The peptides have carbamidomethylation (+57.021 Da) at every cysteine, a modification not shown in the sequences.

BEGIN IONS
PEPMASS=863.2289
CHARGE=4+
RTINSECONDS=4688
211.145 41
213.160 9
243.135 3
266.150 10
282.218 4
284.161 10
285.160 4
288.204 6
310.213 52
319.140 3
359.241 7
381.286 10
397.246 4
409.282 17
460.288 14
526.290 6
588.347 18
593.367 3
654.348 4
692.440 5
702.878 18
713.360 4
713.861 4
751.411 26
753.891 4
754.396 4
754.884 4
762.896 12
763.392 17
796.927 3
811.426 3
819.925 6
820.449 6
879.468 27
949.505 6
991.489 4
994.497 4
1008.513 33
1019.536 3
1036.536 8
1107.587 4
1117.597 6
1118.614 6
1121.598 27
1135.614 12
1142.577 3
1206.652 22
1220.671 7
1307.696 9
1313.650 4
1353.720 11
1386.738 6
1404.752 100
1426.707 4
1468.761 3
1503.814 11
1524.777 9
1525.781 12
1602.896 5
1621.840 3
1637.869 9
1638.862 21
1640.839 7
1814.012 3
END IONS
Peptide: VLGNSLVHESVAFNGIPLVVPSVLEQYQTALR
Reliability: very high
Modifications: none; Precursor error: +4.2 ppm; Matched intensity: 83%; Cleavages seen: 21 of 31; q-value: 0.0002; Neutral mass: 3448.886 Da
Peaks accounted for:
288.204	y2
359.241	y3
460.288	y4
588.347	y5
751.411	y6
879.468	y7
1008.513	y8
1121.598	y9
1220.671	y10
1307.696	y11
654.348	y11^2
1404.752	y12
702.878	y12^2
1503.814	y13
1602.896	y14
213.160	b2
949.505	b9
1036.536	b10
1135.614	b11
1206.652	b12
1353.720	b13
1524.777	b15
762.896	b15^2
1637.869	b16
991.489	y8-17
1386.738	y12-18
753.891	b15-18^2
211.145	int IP
243.135	int LE
266.150	int VPS-18
284.161	int VPS
310.213	int PLV
319.140	int FNG
397.246	int PSVL
409.282	int PLVV
526.290	int PSVLE
593.367	int PLVVPS
754.396	b15-18^2 13C
763.392	b15^2 13C
1525.781	b15 13C

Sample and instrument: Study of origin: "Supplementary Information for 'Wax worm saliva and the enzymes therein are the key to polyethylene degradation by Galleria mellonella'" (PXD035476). Species of origin: Galleria mellonella. Sample details: material: saliva; time: larva; medium: beeswax. Proteins were cut into peptides with trypsin. Which instrument? Q Exactive HF.